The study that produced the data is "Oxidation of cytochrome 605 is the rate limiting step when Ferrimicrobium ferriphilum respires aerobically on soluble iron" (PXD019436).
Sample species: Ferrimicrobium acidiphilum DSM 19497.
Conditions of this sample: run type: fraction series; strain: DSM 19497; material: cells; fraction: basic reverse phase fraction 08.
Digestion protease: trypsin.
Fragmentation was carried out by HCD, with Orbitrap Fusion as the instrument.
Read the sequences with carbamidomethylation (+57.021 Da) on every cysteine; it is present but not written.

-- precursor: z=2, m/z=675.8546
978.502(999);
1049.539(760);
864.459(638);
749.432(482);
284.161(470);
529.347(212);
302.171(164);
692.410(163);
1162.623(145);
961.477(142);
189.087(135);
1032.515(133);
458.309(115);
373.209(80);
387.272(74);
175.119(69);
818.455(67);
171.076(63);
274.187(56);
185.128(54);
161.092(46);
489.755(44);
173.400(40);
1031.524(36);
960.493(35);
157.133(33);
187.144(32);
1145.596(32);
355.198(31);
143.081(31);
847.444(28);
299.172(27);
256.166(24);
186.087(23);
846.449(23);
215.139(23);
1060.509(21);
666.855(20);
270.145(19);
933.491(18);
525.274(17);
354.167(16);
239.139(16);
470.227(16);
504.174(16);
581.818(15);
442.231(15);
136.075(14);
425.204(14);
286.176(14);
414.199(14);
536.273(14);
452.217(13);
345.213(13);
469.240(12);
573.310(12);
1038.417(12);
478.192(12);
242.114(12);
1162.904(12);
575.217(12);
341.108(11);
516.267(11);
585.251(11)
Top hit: STLANN[+0.9840]GYAALVR
Confidence: 0.99
PTMs: deamidation on N6
Elemental formula: C58H95N17O20
Calculated mass: 1349.6939 Da
Precursor error: +0.5 ppm
Bond coverage: 11 of 12
Protein's organism: Ferrimicrobium acidiphilum
Observed mass: 1349.695 Da
Annotated peaks:
136.075  Y immonium
143.081  internal AA
157.133  internal LA-CO
161.092  a2
171.076  b2-H2O
175.119  y1
185.128  internal LA
186.087  internal AN
187.144  internal TL-CO
189.087  b2
215.139  internal TL
256.166  internal AAL
274.187  y2
284.161  b3-H2O
286.176  internal TLA
299.172  internal LAN
302.171  b3
345.213  a4
355.198  b4-H2O
373.209  b4
387.272  y3
414.199  internal LANN[+0.9840]
458.309  y4
469.240  b5-H2O
470.227  b5-NH3
489.755  y9++
525.274  y10++
529.347  y5
581.818  y11++
585.251  b6-NH3
666.855  p-H2O++
692.410  y6
749.432  y7
864.459  y8
961.477  y9-NH3
978.502  y9
1032.515  y10-NH3
1049.539  y10
1145.596  y11-NH3
1162.623  y11